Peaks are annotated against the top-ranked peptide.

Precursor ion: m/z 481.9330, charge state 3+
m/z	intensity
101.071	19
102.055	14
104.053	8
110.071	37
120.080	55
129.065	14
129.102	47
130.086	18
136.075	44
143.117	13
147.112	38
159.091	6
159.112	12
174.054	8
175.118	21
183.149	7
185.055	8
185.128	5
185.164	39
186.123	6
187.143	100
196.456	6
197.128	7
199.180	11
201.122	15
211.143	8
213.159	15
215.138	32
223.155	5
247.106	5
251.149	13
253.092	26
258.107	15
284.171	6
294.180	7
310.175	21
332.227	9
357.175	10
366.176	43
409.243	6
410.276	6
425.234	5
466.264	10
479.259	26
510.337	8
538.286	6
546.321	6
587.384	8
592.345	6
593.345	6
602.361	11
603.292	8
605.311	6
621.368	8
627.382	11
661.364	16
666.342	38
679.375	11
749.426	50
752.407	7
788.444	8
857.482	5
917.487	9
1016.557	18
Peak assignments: 147.112 = y1 +K, 310.175 = y2 +Y, 409.243 = y3 +V, 538.286 = y4 +E, 666.342 = y6 +GA, 253.092 = b2 +DH, 366.176 = b3 +L, 479.259 = b4 +L, 592.345 = b5 +L, 679.375 = b6 +S, 129.102 = y1-H2O, 130.086 = y1-NH3, 661.364 = b6-H2O, 258.107 = internal-GAE, 357.175 = internal-VGAE, 102.055 = imm. E, 110.071 = imm. H, 136.075 = imm. Y
Peptide: DHLLLSVGAEVYK [near certain, 99%]
Calculated mass: 1442.7769 Da | Precursor mass error: +0.2 ppm | Intensity explained: 39% | Cleavages seen: 10 of 12 | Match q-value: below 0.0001 | Measured neutral mass: 1442.777 Da

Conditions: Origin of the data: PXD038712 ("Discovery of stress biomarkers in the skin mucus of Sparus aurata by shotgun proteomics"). Sample species: Sparus aurata. Experimental condition: material: skin mucus; treatment: repeated net-handling. Protein cleavage by trypsin. The instrument used was Q Exactive.